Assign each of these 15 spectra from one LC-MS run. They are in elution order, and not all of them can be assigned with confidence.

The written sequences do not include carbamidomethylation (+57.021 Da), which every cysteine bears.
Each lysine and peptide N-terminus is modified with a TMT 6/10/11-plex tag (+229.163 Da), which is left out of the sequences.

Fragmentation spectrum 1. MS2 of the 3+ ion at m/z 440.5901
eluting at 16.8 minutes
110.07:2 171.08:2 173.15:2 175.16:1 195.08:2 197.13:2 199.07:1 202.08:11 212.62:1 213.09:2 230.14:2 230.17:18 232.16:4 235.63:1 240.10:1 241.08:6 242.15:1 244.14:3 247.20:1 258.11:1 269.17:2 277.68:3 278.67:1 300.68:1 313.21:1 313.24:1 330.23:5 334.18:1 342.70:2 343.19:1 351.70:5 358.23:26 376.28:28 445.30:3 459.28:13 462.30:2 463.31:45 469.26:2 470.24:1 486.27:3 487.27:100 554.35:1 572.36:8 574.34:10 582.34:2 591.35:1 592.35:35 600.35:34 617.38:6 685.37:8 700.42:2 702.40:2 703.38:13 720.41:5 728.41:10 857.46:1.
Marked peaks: 376.28 (y1 +K); 463.31 (y2 +S); 232.16 (y2++); 592.35 (y3 +E); 720.41 (y4 +Q); 358.23 (b1 +Q); 487.27 (b2 +E); 600.35 (b3 +L); 728.41 (b4 +Q); 857.46 (b5 +E); 445.30 (y2-H2O); 574.34 (y3-H2O); 702.40 (y4-H2O); 703.38 (y4-NH3); 351.70 (y4-H2O++); 469.26 (b2-H2O); 470.24 (b2-NH3); 582.34 (b3-H2O); 330.23 (a1); 459.28 (a2); 572.36 (a3); 700.42 (a4); 240.10 (QE-H2O internal); 242.15 (LQ internal); 258.11 (QE internal); 230.17 (tag ion)
Peptide call: QELQESK (probable, 95%)
Error: -1.0 ppm

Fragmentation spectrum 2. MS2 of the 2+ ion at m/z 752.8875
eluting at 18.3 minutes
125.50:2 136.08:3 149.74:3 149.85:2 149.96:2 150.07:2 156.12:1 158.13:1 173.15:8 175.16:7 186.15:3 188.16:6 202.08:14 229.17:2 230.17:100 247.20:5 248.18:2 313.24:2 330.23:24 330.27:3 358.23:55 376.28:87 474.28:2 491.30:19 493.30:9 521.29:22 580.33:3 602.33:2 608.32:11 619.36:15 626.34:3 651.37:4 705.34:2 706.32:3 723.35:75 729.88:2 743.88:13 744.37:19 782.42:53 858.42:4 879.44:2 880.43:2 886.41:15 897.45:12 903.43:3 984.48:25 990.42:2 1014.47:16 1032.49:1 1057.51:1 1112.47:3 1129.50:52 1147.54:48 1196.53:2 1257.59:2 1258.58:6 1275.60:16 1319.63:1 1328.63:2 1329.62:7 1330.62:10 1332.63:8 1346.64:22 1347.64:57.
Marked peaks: 376.28 (y1 +K); 491.30 (y2 +D); 619.36 (y3 +Q); 782.42 (y4 +Y); 897.45 (y5 +D); 984.48 (y6 +S); 1147.54 (y7 +Y); 358.23 (b1 +Q); 521.29 (b2 +Y); 608.32 (b3 +S); 723.35 (b4 +D); 886.41 (b5 +Y); 1014.47 (b6 +Q); 1129.50 (b7 +D); 474.28 (y2-NH3); 602.33 (y3-NH3); 879.44 (y5-H2O); 880.43 (y5-NH3); 705.34 (b4-H2O); 706.32 (b4-NH3); 1112.47 (b7-NH3); 330.23 (a1); 493.30 (a2); 580.33 (a3); 858.42 (a5); 743.88 (p-H2O++); 744.37 (p-NH3++); 136.08 (imm(Y)); 230.17 (tag ion)
Peptide call: QYSDYQDK (secure, 98%)
Error: -0.4 ppm

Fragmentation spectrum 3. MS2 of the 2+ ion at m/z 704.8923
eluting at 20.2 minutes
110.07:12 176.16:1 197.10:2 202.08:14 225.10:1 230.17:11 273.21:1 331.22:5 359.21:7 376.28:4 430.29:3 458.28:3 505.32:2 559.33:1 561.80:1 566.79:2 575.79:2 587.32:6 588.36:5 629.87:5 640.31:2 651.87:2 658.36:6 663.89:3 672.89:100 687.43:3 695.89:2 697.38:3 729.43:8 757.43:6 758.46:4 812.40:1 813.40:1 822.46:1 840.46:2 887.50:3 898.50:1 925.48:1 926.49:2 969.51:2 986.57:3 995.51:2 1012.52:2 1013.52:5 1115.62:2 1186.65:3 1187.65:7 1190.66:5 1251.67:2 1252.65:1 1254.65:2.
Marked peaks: 376.28 (y1 +K); 505.32 (y2 +E); 822.46 (y5 +AVM[+15.9949]); 359.21 (b1 +E); 458.28 (b2 +V); 587.32 (b3 +E); 658.36 (b4 +A); 757.43 (b5 +V); 588.36 (y3-CH4SO); 687.43 (y4-CH4SO); 758.46 (y5-CH4SO); 887.50 (y6-CH4SO); 986.57 (y7-CH4SO); 840.46 (b6-CH4SO); 969.51 (b7-CH4SO); 331.22 (a1); 430.29 (a2); 559.33 (a3); 729.43 (a5); 672.89 (p-CH4SO++); 695.89 (p-H2O++); 230.17 (tag ion)
Peptide call: EVEAVM[+15.9949]EK (probable, 95%)
Error: +1.1 ppm

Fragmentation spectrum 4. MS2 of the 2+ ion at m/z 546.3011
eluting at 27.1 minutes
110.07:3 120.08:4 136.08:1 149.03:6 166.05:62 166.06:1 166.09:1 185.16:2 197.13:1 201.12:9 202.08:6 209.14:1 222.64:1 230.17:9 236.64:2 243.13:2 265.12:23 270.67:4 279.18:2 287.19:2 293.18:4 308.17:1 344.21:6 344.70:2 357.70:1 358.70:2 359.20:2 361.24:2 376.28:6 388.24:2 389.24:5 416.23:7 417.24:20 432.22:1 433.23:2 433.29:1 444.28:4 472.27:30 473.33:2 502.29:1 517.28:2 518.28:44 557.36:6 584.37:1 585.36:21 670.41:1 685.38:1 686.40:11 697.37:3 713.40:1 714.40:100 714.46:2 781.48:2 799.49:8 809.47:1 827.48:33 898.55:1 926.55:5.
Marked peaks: 166.05 (y1 +M[+15.9949]); 265.12 (y2 +V); 344.21 (b1 +N); 472.27 (b2 +Q); 585.36 (b3 +I); 714.40 (b4 +E); 827.48 (b5 +I); 926.55 (b6 +V); 201.12 (y2-CH4SO); 697.37 (b4-NH3); 809.47 (b5-H2O); 444.28 (a2); 557.36 (a3); 686.40 (a4); 799.49 (a5); 898.55 (a6); 243.13 (IE internal); 230.17 (tag ion)
Peptide call: NQIEIVM[+15.9949] (probable, 90%)
Error: -1.7 ppm

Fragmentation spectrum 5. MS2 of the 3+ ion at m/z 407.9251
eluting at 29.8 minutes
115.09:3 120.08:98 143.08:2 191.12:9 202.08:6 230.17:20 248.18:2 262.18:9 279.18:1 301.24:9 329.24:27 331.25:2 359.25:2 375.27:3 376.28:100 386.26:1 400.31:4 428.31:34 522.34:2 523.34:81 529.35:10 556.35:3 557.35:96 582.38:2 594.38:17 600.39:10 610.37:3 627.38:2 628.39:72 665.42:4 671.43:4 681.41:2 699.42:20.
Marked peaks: 376.28 (y1 +K); 523.34 (y2 +F); 262.18 (y2++); 594.38 (y3 +A); 665.42 (y4 +A); 329.24 (b1 +V); 428.31 (b2 +V); 557.35 (b3 +E); 628.39 (b4 +A); 699.42 (b5 +A); 359.25 (y1-NH3); 610.37 (b4-H2O); 681.41 (b5-H2O); 301.24 (a1); 400.31 (a2); 529.35 (a3); 600.39 (a4); 671.43 (a5); 115.09 (AA-CO internal); 143.08 (AA internal); 120.08 (imm(F)); 230.17 (tag ion)
Peptide call: VVEAAFK (probable, 95%)
Error: +0.0 ppm

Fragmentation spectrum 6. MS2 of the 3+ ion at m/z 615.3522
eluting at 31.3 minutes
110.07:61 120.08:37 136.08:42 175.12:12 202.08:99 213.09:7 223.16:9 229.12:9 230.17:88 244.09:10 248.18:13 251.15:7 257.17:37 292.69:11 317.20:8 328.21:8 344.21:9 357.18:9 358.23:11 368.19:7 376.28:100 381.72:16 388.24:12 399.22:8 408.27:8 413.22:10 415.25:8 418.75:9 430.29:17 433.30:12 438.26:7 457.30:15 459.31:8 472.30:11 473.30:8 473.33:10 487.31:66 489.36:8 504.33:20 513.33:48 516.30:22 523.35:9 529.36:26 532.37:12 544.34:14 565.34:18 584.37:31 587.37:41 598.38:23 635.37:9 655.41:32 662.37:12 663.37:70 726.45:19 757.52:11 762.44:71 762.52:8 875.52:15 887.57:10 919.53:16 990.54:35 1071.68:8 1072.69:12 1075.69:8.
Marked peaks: 376.28 (y1 +K); 513.33 (y2 +H); 257.17 (y2++); 584.37 (y3 +A); 292.69 (y3++); 655.41 (y4 +A); 328.21 (y4++); 726.45 (y5 +A); 344.21 (b1 +N); 415.25 (b2 +A); 516.30 (b3 +T); 663.37 (b4 +F); 762.44 (b5 +V); 875.52 (b6 +L); 990.54 (b7 +D); 635.37 (a4); 229.12 (LD internal); 244.09 (DQ internal); 357.18 (LDQ internal); 110.07 (imm(H)); 120.08 (imm(F)); 230.17 (tag ion)
Peptide call: NATFVLDQAAAHK (secure, 99%)
Error: -0.5 ppm

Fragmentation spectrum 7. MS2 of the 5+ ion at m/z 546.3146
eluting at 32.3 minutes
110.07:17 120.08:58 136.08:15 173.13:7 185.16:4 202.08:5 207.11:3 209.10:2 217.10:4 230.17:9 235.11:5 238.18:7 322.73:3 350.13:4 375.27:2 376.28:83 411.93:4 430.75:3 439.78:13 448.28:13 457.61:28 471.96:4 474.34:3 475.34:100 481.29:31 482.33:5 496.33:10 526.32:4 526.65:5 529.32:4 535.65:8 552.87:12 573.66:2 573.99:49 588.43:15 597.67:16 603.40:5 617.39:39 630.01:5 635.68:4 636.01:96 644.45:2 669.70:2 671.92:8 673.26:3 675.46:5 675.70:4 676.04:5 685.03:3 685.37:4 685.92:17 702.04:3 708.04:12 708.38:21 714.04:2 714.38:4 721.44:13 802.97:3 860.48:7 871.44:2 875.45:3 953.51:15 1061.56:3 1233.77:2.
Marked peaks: 376.28 (y1 +K); 475.34 (y2 +V); 238.18 (y2++); 588.43 (y3 +I); 675.46 (y4 +S); 644.45 (b2 +GK); 322.73 (b2++); 439.78 (b4++ +PH); 496.33 (b5++ +I); 552.87 (b6++ +L); 1233.77 (b7 +E); 617.39 (b7++); 411.93 (b7+++); 685.92 (b8++ +H); 457.61 (b8+++); 721.44 (b9++ +A); 481.29 (b9+++); 802.97 (b10++ +Y); 535.65 (b10+++); 860.48 (b11++ +D); 573.99 (b11+++); 597.67 (b12+++ +A); 953.51 (b13++ +D); 636.01 (b13+++); 685.03 (b14+++ +F); 714.04 (b15+++ +S); 1061.56 (b15-H2O++); 207.11 (AY-CO internal); 209.10 (HA internal); 235.11 (AY internal); 350.13 (AYD internal); 110.07 (imm(H)); 120.08 (imm(F)); 136.08 (imm(Y)); 230.17 (tag ion); 685.37 (b14+++ M+1); 714.38 (b15+++ M+1)
Peptide call: GKPHILEHAYDADFSIVK (secure, 99%)
Error: +0.1 ppm

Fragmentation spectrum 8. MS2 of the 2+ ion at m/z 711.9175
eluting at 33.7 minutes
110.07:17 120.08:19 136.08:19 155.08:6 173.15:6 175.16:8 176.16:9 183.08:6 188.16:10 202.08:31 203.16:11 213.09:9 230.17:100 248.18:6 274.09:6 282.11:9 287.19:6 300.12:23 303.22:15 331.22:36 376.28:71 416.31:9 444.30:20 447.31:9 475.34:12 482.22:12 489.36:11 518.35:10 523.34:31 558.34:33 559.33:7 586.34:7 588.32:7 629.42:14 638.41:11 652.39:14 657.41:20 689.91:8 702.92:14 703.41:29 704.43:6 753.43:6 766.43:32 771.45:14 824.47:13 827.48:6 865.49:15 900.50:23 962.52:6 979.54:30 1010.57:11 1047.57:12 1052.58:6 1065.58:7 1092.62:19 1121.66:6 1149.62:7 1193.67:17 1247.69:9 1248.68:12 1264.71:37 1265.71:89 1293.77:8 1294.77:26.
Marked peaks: 376.28 (y1 +K); 523.34 (y2 +F); 652.39 (y3 +E); 766.43 (y4 +N); 865.49 (y5 +V); 979.54 (y6 +N); 1092.62 (y7 +I); 331.22 (b1 +T); 444.30 (b2 +I); 558.34 (b3 +N); 657.41 (b4 +V); 771.45 (b5 +N); 900.50 (b6 +E); 1047.57 (b7 +F); 962.52 (y6-NH3); 303.22 (a1); 416.31 (a2); 629.42 (a4); 702.92 (p-H2O++); 703.41 (p-NH3++); 120.08 (imm(F)); 230.17 (tag ion)
Peptide call: TINVNEFK (probable, 90%)
Error: -5.6 ppm

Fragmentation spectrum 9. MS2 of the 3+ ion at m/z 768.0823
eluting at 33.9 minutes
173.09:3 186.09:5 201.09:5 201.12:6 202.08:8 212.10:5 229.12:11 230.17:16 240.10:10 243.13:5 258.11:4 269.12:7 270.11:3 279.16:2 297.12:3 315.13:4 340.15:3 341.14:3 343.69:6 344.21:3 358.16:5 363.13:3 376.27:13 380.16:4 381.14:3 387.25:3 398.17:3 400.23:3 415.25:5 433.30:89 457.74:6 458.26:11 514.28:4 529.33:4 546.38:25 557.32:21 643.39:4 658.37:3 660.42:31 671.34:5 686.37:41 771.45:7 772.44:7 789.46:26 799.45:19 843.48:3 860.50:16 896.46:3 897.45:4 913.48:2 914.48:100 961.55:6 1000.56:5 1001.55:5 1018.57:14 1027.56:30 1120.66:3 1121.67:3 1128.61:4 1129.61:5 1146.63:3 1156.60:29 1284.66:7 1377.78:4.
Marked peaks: 376.27 (y1 +K); 433.30 (y2 +G); 546.38 (y3 +L); 660.42 (y4 +N); 789.46 (y5 +E); 860.50 (y6 +A); 961.55 (y7 +T); 1018.57 (y8 +G); 1146.63 (y9 +Q); 344.21 (b1 +N); 458.26 (b2 +N); 557.32 (b3 +V); 686.37 (b4 +E); 799.45 (b5 +L); 914.48 (b6 +D); 1027.56 (b7 +I); 1156.60 (b8 +E); 1284.66 (b9 +Q); 643.39 (y4-NH3); 771.45 (y5-H2O); 772.44 (y5-NH3); 843.48 (y6-NH3); 1000.56 (y8-H2O); 1001.55 (y8-NH3); 1128.61 (y9-H2O); 1129.61 (y9-NH3); 896.46 (b6-H2O); 897.45 (b6-NH3); 529.33 (a3); 658.37 (a4); 173.09 (TA internal); 186.09 (QG internal); 201.09 (AE internal); 201.12 (VE-CO internal); 229.12 (VE internal); 240.10 (EQ-H2O internal); 243.13 (EL internal); 258.11 (EQ internal); 297.12 (EQG-H2O internal); 315.13 (EQG internal); 340.15 (ELD-H2O internal); 358.16 (ELD internal); 230.17 (tag ion)
Peptide call: NNVELDIEQGTAENLGK (secure, 99%)
Error: +1.4 ppm

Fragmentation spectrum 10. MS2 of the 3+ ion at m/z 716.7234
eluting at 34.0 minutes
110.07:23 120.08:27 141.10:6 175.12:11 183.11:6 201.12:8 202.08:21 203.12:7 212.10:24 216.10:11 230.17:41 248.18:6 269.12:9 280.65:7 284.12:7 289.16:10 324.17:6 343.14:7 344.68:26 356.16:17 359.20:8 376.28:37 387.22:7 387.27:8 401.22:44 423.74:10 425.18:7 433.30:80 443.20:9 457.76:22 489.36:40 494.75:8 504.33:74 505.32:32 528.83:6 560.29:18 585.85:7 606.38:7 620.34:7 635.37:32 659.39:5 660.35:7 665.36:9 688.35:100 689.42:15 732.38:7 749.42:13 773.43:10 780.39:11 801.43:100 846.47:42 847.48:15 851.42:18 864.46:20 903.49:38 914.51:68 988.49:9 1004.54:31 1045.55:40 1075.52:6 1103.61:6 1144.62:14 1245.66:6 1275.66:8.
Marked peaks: 376.28 (y1 +K); 433.30 (y2 +G); 504.33 (y3 +A); 635.37 (y4 +M); 749.42 (y5 +N); 846.47 (y6 +P); 423.74 (y6++); 903.49 (y7 +G); 1004.54 (y8 +T); 1103.61 (y9 +V); 560.29 (b3 +DSQ); 688.35 (b4 +Q); 801.43 (b5 +I); 914.51 (b6 +I); 1045.55 (b7 +M); 1144.62 (b8 +V); 1245.66 (b9 +T); 665.36 (y11-H2O++); 660.35 (a4); 773.43 (a5); 183.11 (VT-H2O internal); 201.12 (VT internal); 212.10 (PN internal); 216.10 (SQ internal); 269.12 (GPN internal); 343.14 (PNM internal); 230.17 (tag ion)
Peptide call: DSQQIIMVTGPNMAGK (secure, 99%)
Error: -0.0 ppm

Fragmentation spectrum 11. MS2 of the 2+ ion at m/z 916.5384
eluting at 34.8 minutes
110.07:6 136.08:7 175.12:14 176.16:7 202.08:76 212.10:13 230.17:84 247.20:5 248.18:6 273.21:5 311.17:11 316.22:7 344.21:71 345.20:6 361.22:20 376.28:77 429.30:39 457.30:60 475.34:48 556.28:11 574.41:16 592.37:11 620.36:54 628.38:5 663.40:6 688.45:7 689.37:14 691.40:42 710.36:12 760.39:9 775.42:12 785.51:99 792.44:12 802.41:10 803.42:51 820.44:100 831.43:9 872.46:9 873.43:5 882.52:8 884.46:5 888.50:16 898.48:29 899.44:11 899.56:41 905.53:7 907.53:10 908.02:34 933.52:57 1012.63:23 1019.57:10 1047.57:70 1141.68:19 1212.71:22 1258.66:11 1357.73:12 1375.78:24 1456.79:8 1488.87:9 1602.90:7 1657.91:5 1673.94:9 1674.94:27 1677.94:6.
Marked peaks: 376.28 (y1 +K); 475.34 (y2 +V); 574.41 (y3 +V); 688.45 (y4 +N); 785.51 (y5 +P); 899.56 (y6 +N); 1012.63 (y7 +I); 1141.68 (y8 +E); 1212.71 (y9 +A); 1375.78 (y10 +Y); 1488.87 (y11 +I); 344.21 (b1 +N); 457.30 (b2 +I); 620.36 (b3 +Y); 691.40 (b4 +A); 820.44 (b5 +E); 933.52 (b6 +I); 1047.57 (b7 +N); 1258.66 (b9 +PN); 1357.73 (b10 +V); 1456.79 (b11 +V); 882.52 (y6-NH3); 803.42 (b5-NH3); 316.22 (a1); 429.30 (a2); 592.37 (a3); 663.40 (a4); 792.44 (a5); 905.53 (a6); 1019.57 (a7); 907.53 (p-H2O++); 908.02 (p-NH3++); 212.10 (NP internal); 311.17 (PNV internal); 136.08 (imm(Y)); 230.17 (tag ion)
Peptide call: NIYAEINPNVVK (secure, 99%)
Error: +0.7 ppm

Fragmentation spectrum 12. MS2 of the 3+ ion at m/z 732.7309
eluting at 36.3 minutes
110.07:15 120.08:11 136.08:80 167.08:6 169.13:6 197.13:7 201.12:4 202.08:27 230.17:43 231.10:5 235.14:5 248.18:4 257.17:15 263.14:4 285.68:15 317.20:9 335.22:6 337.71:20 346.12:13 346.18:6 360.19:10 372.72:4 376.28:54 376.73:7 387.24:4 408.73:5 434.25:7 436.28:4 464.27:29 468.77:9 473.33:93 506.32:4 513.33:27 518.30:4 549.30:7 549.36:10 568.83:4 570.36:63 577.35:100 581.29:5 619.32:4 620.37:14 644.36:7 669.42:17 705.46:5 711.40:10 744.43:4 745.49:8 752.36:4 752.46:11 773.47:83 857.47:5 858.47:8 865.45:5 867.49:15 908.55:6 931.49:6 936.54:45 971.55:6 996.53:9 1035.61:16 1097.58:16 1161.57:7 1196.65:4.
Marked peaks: -
Peptide call: no peptide assigned

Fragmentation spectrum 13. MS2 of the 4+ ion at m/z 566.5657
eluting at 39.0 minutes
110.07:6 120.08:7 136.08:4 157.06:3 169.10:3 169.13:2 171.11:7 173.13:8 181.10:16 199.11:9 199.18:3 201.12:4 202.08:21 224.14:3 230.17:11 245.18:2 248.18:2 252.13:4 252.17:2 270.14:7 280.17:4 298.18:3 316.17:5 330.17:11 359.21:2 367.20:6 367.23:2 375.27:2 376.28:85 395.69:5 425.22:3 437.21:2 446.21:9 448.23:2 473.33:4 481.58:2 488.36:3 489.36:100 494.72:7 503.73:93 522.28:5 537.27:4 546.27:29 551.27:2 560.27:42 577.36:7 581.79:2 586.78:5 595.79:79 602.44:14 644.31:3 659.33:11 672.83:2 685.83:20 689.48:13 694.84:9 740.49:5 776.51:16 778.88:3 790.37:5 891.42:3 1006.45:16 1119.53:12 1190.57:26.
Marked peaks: 376.28 (y1 +K); 489.36 (y2 +L); 245.18 (y2++); 602.44 (y3 +L); 689.48 (y4 +S); 776.51 (y5 +S); 359.21 (b1 +E); 522.28 (b2 +Y); 659.33 (b3 +H); 330.17 (b3++); 790.37 (b4 +M); 395.69 (b4++); 891.42 (b5 +T); 446.21 (b5++); 1006.45 (b6 +D); 503.73 (b6++); 1119.53 (b7 +I); 560.27 (b7++); 1190.57 (b8 +A); 595.79 (b8++); 644.31 (b9++ +P); 694.84 (b10++ +T); 437.21 (b5-H2O++); 494.72 (b6-H2O++); 551.27 (b7-H2O++); 586.78 (b8-H2O++); 685.83 (b10-H2O++); 778.88 (b12-H2O++); 169.10 (AP internal); 171.11 (PT-CO internal); 173.13 (TV-CO internal); 181.10 (PT-H2O internal); 199.11 (PT internal); 201.12 (TV internal); 252.13 (APT-H2O internal); 270.14 (APT internal); 280.17 (PTV-H2O internal); 298.18 (PTV internal); 110.07 (imm(H)); 136.08 (imm(Y)); 230.17 (tag ion)
Peptide call: EYHMTDIAPTVSSLLK (secure, 99%)
Error: +0.1 ppm

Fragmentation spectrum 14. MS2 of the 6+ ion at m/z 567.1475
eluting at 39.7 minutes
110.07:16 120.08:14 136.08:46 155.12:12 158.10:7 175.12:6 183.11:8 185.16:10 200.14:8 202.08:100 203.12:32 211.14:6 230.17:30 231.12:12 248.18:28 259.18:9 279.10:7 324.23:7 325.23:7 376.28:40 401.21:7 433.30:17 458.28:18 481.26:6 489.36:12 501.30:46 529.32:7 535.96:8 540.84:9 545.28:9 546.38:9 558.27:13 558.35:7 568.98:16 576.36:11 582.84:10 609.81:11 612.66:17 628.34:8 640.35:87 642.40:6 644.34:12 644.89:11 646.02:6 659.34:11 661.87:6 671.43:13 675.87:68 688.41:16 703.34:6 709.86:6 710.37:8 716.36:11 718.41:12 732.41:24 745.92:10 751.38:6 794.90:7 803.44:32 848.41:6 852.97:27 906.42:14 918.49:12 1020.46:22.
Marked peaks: -
Peptide call: none found

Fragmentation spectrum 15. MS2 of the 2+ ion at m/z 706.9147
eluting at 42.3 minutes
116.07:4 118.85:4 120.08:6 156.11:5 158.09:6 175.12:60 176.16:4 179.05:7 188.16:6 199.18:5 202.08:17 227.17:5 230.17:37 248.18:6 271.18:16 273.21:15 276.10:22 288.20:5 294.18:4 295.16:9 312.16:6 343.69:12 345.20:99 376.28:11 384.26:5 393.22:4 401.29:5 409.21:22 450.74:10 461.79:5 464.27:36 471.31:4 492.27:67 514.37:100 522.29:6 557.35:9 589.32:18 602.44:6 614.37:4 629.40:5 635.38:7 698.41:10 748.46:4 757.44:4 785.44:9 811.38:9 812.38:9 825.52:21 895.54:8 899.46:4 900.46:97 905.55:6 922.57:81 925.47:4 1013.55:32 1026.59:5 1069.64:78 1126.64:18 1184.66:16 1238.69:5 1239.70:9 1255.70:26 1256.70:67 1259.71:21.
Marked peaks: -
Peptide call: no peptide assigned

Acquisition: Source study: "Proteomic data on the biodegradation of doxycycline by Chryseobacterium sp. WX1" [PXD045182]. Sampled organism(s): Chryseobacterium sp. P567. Recorded for this sample: strain: WX1; material: cells; time: 24 h; medium: doxycycline degradation medium. The digest was prepared with trypsin. Setup: Orbitrap Exploris 480, HCD.